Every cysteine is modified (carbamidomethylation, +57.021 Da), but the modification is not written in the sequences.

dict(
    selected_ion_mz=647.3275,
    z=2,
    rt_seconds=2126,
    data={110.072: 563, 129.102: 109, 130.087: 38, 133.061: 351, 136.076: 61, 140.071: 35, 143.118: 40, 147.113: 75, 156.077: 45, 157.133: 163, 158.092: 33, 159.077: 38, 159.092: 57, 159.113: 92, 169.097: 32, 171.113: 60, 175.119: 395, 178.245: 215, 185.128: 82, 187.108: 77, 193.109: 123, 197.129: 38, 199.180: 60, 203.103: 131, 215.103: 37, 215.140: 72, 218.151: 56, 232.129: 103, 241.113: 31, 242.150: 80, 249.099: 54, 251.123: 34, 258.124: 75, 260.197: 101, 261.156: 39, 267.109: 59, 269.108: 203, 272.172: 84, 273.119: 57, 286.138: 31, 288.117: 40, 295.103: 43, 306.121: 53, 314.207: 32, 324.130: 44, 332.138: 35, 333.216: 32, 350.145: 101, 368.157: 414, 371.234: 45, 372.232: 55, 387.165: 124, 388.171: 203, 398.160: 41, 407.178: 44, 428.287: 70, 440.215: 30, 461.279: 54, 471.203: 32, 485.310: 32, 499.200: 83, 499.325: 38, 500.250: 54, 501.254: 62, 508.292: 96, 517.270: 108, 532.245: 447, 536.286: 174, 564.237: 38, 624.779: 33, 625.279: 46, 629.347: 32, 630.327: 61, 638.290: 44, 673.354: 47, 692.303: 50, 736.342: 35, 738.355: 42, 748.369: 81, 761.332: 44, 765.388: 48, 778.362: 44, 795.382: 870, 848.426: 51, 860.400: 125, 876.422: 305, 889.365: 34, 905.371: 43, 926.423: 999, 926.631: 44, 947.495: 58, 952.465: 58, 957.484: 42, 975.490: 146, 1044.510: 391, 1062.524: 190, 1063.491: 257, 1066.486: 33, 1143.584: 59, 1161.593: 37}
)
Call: ALVDHPDQVSVN 99%
Modified residues: none
Matched intensity: 28%
Backbone bonds with an ion: 7 of 11
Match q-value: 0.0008
Precursor neutral mass: 1292.640 Da
Specificity: one end was not made by the enzyme
Residues whose order the peaks leave open: A1-L2, V3-H5, P6-D7
Assignments: [(110.072, "imm(H)"), (133.061, "y1"), (157.133, "a2"), (185.128, "b2"), (215.103, "y2-NH3"), (232.129, "y2"), (350.145, "internal DHP"), (440.215, "internal PDQV"), (508.292, "a5"), (536.286, "b5"), (748.369, "b7"), (848.426, "a8"), (876.422, "b8"), (947.495, "a9"), (957.484, "b9-H2O"), (975.490, "b9"), (1044.510, "b10-H2O"), (1062.524, "b10"), (1143.584, "b11-H2O"), (1161.593, "b11")]

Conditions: Organism(s): Moorella thermoacetica ATCC 39073. Conditions of this sample: strain: ATCC 39073. Protease: trypsin. Recorded with HCD fragmentation (instrument: Orbitrap Fusion Lumos).